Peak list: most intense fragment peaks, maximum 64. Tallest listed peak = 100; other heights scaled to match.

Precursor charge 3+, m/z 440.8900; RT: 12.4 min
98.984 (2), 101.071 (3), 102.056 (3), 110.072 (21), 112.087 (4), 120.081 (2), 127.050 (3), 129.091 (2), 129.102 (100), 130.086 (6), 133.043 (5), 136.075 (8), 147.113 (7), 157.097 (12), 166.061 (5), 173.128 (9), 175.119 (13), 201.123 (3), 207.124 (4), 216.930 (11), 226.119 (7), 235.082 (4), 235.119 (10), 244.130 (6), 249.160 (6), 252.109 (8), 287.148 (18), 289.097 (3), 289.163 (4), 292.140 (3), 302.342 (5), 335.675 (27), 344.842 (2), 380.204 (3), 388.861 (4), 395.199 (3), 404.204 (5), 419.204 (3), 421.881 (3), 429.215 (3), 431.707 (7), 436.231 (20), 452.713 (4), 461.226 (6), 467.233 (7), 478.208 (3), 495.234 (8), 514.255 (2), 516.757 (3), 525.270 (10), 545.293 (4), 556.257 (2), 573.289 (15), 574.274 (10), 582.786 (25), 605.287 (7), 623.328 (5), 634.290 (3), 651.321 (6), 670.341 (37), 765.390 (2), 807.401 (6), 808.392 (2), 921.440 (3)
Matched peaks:
| m/z | ion |
|---|---|
| 175.119 | y1+ |
| 289.163 | y2+ |
| 436.231 | y3+ |
| 573.289 | y4+ |
| 287.148 | y4++ |
| 670.341 | y5+ |
| 335.675 | y5++ |
| 807.401 | y6+ |
| 404.204 | y6++ |
| 921.440 | y7+ |
| 461.226 | y7++ |
| 525.270 | y8++ |
| 582.786 | y9++ |
| 388.861 | y9+++ |
| 421.881 | y10+++ |
| 157.097 | b2+ |
| 651.321 | b6+ |
| 516.757 | b9++ |
| 419.204 | y3-NH3+ |
| 556.257 | y4-NH3+ |
| 452.713 | y7-NH3++ |
| 574.274 | y9-NH3++ |
| 634.290 | b6-NH3+ |
| 129.102 | a2+ |
| 244.130 | a3+ |
| 623.328 | a6+ |
| 207.124 | int(HP-CO) |
| 235.119 | int(HP) |
| 252.109 | int(NH) |
| 380.204 | int(KNH) |
| 495.234 | int(DKNH) |
| 110.072 | immonium H |
| 112.087 | immonium R-NH3 |
| 120.081 | immonium F |
Top hit: GVDKNHPHFNR
How sure: 99%
Modified residues: none | Elemental formula: C57H85N21O16 | Mass error: -0.1 ppm | Intensity explained: 75% | Bonds covered: 10 of 10 | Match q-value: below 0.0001 | Observed mass: 1319.648 Da | Order not fixed by the main ion series: none

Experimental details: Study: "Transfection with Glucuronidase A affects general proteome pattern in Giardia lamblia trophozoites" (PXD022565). The sample was prepared from Giardia duodenalis assemblage B. Recorded for this sample: strain: WBC6; material: trophozoites; genotype: wild type (untransfected); medium: modified TYI-S-33. Cleaved with trypsin. Data were collected with HCD fragmentation on Q Exactive HF.